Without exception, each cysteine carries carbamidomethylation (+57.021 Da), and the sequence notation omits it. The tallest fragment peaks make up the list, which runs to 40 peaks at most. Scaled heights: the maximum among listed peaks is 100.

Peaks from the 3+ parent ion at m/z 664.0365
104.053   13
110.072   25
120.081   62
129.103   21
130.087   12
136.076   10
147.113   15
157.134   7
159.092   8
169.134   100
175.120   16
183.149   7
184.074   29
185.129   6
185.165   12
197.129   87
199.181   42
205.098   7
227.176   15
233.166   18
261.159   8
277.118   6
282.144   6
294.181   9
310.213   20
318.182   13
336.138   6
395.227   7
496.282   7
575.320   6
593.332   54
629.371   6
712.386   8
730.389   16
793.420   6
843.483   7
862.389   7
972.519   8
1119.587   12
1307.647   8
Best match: ILPVIFGMFEIHPTTFK, firm, 99%
Modifications: none | Calculated mass: 1989.0798 Da | Intensity explained: 84% | Cleavages seen: 11 of 16 | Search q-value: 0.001 | Peptide ends: one end was not made by the enzyme | Stretches of unproven order: P3-F6, G7-M8
Fragment assignments: 104.053 = imm M, 110.072 = imm H, 120.081 = imm F, 129.103 = y1-H2O, 130.087 = y1-NH3, 147.113 = y1, 169.134 = internal PV-CO, 197.129 = internal PV, 199.181 = a2, 205.098 = internal FG, 227.176 = b2, 233.166 = internal IF-CO, 261.159 = internal IF, 277.118 = internal FE, 294.181 = y2, 310.213 = internal LPV, 318.182 = internal IFG, 336.138 = internal FGM, 395.227 = y3, 496.282 = y4, 575.320 = y5-H2O, 593.332 = y5, 712.386 = y6-H2O, 730.389 = y6, 843.483 = y7, 972.519 = y8, 1119.587 = y9, 1307.647 = y11

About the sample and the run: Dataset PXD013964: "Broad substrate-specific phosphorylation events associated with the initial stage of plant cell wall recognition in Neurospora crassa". The sample material stems from Neurospora crassa. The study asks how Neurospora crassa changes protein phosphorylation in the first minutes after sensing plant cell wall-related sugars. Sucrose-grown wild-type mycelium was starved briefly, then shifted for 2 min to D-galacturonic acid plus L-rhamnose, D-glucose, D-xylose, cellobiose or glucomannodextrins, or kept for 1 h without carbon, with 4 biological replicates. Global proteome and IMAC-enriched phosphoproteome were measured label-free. Sample details: strain: FGSC 2489; genotype: wild type; medium: Vogel's salts, pre-grown on 2% sucrose; treatment: cellobiose; dose: 0.5%; time: 2 minute. Enzyme used for proteolysis: trypsin. The instrument in this experiment was Q Exactive.